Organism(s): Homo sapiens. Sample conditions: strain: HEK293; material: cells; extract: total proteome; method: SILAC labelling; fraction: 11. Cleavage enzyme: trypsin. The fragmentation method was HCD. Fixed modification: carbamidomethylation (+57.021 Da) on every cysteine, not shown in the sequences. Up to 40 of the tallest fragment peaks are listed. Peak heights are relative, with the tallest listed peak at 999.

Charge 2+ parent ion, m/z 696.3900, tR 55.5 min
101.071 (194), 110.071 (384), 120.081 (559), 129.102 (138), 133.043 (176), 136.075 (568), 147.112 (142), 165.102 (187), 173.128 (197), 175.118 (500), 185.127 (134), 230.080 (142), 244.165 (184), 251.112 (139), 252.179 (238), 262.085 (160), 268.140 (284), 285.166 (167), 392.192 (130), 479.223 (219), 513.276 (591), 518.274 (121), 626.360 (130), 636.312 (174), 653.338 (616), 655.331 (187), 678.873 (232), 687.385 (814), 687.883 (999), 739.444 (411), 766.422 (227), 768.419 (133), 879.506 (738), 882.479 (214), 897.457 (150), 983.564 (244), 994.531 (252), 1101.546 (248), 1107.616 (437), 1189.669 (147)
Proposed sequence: QRLDLLPFYAR - near certain
Modified residues: none | Elemental formula: C65H102N18O16 | Error: -4.8 ppm | Bonds covered: 7 of 10 | Species: Homo sapiens | Residues the ladder does not order: Q1-R2, P7-F8, Y9-A10
Marked peaks: 101.071 is a1; 120.081 is imm F; 136.075 is imm Y; 175.118 is y1; 268.140 is b2-NH3; 285.166 is b2; 392.192 is y3-NH3; 513.276 is b4; 626.360 is b5; 636.312 is y5-NH3; 653.338 is y5; 687.385 is precursor-H2O²⁺; 687.883 is precursor-NH3²⁺; 739.444 is b6; 766.422 is y6; 879.506 is y7; 983.564 is b8; 994.531 is y8; 1107.616 is y9